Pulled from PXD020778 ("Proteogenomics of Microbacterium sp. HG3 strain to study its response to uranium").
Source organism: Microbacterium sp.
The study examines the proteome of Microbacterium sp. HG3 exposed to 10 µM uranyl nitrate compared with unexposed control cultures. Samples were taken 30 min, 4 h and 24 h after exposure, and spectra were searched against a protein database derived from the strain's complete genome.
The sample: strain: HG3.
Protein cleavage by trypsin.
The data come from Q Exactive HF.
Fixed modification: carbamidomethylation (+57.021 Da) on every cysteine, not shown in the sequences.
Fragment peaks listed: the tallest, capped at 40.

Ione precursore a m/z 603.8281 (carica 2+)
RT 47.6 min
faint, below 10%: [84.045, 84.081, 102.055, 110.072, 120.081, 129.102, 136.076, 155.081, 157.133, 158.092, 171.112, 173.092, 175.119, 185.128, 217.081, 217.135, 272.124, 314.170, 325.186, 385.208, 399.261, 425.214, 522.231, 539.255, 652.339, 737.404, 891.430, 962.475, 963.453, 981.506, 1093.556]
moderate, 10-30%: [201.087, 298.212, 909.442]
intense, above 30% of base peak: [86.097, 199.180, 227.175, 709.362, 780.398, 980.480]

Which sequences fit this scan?
LLAEAGLNSYR
Match confidence: 99%

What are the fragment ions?
84.045	Imm-E-H2O
86.097	Imm-L/I
102.055	Imm-E
136.076	Imm-Y
157.133	internal-LA-CO
158.092	y_1-NH3
171.112	internal-GL
173.092	internal-AE-CO
175.119	y_1
185.128	internal-LA
199.180	a_2
201.087	internal-AE
227.175	b_2
272.124	internal-AEA
298.212	b_3
314.170	internal-LAE
385.208	internal-LAEA
425.214	y_3
522.231	y_4-NH3
539.255	y_4
652.339	y_5
709.362	y_6
780.398	y_7
891.430	y_8-H2O
909.442	y_8
962.475	y_9-H2O
963.453	y_9-NH3
980.480	y_9
1093.556	y_10

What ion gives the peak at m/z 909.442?
Ion y_8 is the peak at m/z 909.442: the last 8 residues (EAGLNSYR), charge 1+.

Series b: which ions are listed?
b2 and b3.